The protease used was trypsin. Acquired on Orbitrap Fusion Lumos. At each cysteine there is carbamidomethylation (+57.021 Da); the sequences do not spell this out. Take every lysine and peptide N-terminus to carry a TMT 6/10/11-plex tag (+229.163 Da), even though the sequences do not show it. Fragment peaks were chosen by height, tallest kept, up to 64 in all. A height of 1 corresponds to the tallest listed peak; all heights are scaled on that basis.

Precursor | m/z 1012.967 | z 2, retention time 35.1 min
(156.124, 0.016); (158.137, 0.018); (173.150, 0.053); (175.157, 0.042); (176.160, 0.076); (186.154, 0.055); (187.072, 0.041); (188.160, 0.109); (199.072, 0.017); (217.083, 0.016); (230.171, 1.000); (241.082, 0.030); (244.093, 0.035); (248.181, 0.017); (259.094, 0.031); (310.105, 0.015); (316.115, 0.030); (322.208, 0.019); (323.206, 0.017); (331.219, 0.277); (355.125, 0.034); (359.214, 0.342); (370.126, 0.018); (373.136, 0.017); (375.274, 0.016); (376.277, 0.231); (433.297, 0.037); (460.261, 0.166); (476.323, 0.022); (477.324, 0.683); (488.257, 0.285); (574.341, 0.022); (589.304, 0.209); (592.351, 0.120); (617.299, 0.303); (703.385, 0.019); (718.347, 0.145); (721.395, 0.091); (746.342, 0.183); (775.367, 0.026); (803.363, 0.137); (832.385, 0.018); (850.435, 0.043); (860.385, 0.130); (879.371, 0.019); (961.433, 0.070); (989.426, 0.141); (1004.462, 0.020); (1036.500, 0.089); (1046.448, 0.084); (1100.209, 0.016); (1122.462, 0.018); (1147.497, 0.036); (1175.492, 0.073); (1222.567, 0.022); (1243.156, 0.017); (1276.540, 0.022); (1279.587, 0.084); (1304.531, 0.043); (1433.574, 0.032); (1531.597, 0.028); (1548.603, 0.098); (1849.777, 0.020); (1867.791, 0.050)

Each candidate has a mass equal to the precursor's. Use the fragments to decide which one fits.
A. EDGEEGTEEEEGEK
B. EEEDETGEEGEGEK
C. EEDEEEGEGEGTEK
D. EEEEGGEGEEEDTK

D fits best.

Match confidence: 99%
Annotated peaks:
* 187.072 = int. EG
* 199.072 = int. DT-H2O
* 217.083 = int. DT
* 230.171 = whole tag
* 241.082 = int. EE-H2O
* 244.093 = int. EGG
* 259.094 = int. EE
* 316.115 = int. EEG
* 331.219 = a1
* 359.214 = b1
* 373.136 = int. EEGG
* 376.277 = y1
* 460.261 = a2
* 477.324 = y2
* 488.257 = b2
* 574.341 = y3-H2O
* 589.304 = a3
* 592.351 = y3
* 617.299 = b3
* 703.385 = y4-H2O
* 718.347 = a4
* 721.395 = y4
* 746.342 = b4
* 775.367 = a5
* 803.363 = b5
* 832.385 = a6
* 850.435 = y5
* 860.385 = b6
* 961.433 = a7
* 989.426 = b7
* 1036.500 = y7
* 1046.448 = b8
* 1147.497 = a9
* 1175.492 = b9
* 1222.567 = y9
* 1276.540 = a10
* 1279.587 = y10
* 1304.531 = b10
* 1433.574 = b11
* 1548.603 = b12